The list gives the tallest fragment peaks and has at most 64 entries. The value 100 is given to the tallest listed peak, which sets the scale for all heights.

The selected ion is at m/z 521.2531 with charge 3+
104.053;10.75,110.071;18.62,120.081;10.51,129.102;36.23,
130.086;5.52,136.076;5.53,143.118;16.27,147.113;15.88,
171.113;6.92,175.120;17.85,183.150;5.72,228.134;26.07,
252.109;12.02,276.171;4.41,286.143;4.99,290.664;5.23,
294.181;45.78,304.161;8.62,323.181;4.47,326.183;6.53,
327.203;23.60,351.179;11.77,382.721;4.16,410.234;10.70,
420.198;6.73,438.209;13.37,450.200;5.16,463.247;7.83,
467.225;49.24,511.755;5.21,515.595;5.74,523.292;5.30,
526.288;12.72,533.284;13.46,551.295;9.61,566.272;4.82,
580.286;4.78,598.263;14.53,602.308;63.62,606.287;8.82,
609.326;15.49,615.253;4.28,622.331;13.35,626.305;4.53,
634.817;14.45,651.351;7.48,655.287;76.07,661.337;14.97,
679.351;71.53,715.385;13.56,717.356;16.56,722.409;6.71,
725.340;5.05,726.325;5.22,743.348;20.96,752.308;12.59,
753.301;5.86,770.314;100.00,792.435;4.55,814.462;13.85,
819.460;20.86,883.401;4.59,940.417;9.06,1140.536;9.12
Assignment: GGHVSIAGIDGMYER (confidence 99%)
Modifications: none; Monoisotopic mass: 1560.7355 Da; Precursor error: +1.3 ppm; Backbone bonds with an ion: 12 of 14; Protein match: Aminotransferase (Celly_0638, F0RB71); Observed mass: 1560.737 Da; Residues the ladder does not order: G1-H3
Fragment ions:
- 104.053: immonium M
- 110.071: immonium H
- 136.076: immonium Y
- 143.118: internal-GI-CO
- 171.113: internal-GI
- 175.120: y1
- 252.109: b3
- 304.161: y2
- 323.181: a4
- 351.179: b4
- 420.198: b5-H2O
- 438.209: b5
- 450.200: y3-NH3
- 467.225: y3
- 533.284: b6-H2O
- 551.295: b6
- 598.263: y4
- 606.287: y11 2+
- 622.331: b7
- 655.287: y5
- 661.337: b8-H2O
- 679.351: b8
- 752.308: y6-H2O
- 770.314: y6
- 792.435: b9
- 883.401: y7
- 940.417: y8
Probably mixed in: KTNFDHPLSIDFK (3+, m/z 521.27): y1 147.113, y2 294.181, y5 609.326, y6 722.409, b6 743.348, y7 819.460

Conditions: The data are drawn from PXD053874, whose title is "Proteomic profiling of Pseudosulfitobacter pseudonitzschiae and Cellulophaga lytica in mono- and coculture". Species in the dataset: Cellulophaga lytica and Pseudosulfitobacter pseudonitzschiae. The study examines how coculture on agar affects the proteomes of the marine bacteria Pseudosulfitobacter pseudonitzschiae SW and Cellulophaga lytica PlyA2, which interact through microbial hitchhiking. Monocultures of each strain and cocultures were grown on rich marine agar, with four biological replicate plates per condition, and analysed by label-free shotgun proteomics. Sample details: material: cells from agar colonies; medium: RMAR agar (1.2% agar). Digestion enzyme: trypsin. Tandem mass spectra were obtained on Orbitrap Exploris 480 by means of HCD fragmentation.